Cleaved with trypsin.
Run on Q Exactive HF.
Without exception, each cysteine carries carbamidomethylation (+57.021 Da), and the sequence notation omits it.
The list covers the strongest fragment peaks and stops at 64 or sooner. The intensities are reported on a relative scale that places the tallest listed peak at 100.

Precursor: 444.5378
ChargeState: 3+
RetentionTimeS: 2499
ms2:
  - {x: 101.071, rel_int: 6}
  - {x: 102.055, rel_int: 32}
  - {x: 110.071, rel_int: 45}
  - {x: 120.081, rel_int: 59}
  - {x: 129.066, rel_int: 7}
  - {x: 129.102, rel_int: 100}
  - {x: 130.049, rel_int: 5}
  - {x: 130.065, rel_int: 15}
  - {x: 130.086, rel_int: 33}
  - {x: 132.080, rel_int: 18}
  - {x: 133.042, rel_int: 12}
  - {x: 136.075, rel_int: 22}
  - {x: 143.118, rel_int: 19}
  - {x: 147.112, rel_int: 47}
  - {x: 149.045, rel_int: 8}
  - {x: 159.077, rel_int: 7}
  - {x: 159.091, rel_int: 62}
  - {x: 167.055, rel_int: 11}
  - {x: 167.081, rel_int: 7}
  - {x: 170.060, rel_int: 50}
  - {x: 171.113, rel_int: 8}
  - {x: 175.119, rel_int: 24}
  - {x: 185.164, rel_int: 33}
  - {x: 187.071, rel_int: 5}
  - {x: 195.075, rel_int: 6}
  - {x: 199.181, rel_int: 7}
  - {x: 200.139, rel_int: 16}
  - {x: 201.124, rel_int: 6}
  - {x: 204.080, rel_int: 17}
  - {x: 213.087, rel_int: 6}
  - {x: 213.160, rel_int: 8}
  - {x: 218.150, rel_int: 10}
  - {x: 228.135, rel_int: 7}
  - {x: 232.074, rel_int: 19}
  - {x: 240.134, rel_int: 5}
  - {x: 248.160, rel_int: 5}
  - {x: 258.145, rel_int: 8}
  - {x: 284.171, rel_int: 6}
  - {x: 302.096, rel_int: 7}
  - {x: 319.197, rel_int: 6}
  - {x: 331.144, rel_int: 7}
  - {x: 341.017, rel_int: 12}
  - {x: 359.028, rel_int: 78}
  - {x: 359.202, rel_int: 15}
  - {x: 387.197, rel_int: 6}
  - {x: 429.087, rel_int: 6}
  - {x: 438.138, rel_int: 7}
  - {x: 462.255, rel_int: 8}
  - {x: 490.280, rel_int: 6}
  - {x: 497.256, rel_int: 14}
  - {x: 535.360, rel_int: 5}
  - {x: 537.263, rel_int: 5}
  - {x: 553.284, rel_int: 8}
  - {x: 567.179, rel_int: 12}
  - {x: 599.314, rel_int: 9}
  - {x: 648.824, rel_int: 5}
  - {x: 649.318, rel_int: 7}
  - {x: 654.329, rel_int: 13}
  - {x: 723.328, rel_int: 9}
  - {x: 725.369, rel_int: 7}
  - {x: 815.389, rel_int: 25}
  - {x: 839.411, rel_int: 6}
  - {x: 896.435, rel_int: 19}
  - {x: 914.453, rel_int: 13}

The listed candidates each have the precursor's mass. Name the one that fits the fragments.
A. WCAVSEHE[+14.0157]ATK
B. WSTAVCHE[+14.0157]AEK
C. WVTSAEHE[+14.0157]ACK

A; WCAVSEHE[+14.0157]ATK.

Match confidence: highly likely
Peak assignments: 129.102 (y1-H2O), 159.091 (W immonium), 147.112 (y1), 110.071 (H immonium), 130.086 (y1-NH3), 102.055 (E immonium), 815.389 (y7), 914.453 (y8), 133.042 (C(cam) immonium), 599.314 (y5), 462.255 (y4), 258.145 (internal AVS), 331.144 (internal CAV), 319.197 (y3), 240.134 (internal AVS-H2O), 248.160 (y2)